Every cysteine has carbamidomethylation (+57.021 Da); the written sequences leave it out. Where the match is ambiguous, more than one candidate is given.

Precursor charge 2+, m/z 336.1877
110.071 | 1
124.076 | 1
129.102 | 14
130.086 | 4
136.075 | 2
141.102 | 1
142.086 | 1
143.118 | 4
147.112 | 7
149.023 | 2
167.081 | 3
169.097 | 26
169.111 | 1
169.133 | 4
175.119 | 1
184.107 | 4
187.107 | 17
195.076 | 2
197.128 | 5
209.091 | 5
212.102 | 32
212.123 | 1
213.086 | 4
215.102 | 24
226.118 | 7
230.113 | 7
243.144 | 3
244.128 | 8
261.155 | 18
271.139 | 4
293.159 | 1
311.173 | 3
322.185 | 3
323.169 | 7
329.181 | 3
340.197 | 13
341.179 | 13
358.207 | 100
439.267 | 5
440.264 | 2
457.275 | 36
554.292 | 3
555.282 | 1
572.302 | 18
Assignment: VDVPNK - 99%
Elemental formula: C29H50N8O10
Calculated mass: 670.3650 Da
Explained intensity: 79%
Source protein: Fibronectin type 3 and ankyrin repeat domains protein 1 (FANK1, Q8TC84)
Protein's organism: Homo sapiens
Observed mass: 670.361 Da
Stretches of unproven order: none
Assignments:
110.071 | 1 <unassigned>
124.076 | 1 <unassigned>
129.102 | 14 <y1-H2O>
130.086 | 4 <y1-NH3>
136.075 | 2 <unassigned>
141.102 | 1 <unassigned>
142.086 | 1 <unassigned>
143.118 | 4 <unassigned>
147.112 | 7 <y1>
149.023 | 2 <unassigned>
167.081 | 3 <unassigned>
169.097 | 26 <unassigned>
169.111 | 1 <unassigned>
169.133 | 4 <int(VP-CO)>
175.119 | 1 <unassigned>
184.107 | 4 <int(PN-CO)>
187.107 | 17 <a2>
195.076 | 2 <unassigned>
197.128 | 5 <int(VP)>
209.091 | 5 <unassigned>
212.102 | 32 <int(PN)>
212.123 | 1 <unassigned>
213.086 | 4 <unassigned>
215.102 | 24 <b2>
226.118 | 7 <unassigned>
230.113 | 7 <unassigned>
243.144 | 3 <y2-H2O>
244.128 | 8 <y2-NH3>
261.155 | 18 <y2>
271.139 | 4 <unassigned>
293.159 | 1 <unassigned>
311.173 | 3 <int(VPN)>
322.185 | 3 <unassigned>
323.169 | 7 <unassigned>
329.181 | 3 <unassigned>
340.197 | 13 <y3-H2O>
341.179 | 13 <y3-NH3>
358.207 | 100 <y3>
439.267 | 5 <y4-H2O>
440.264 | 2 <unassigned>
457.275 | 36 <y4>
554.292 | 3 <y5-H2O>
555.282 | 1 <unassigned>
572.302 | 18 <y5>

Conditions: Source organism: Homo sapiens. Protease used: trypsin. Note that fragmentation was by HCD.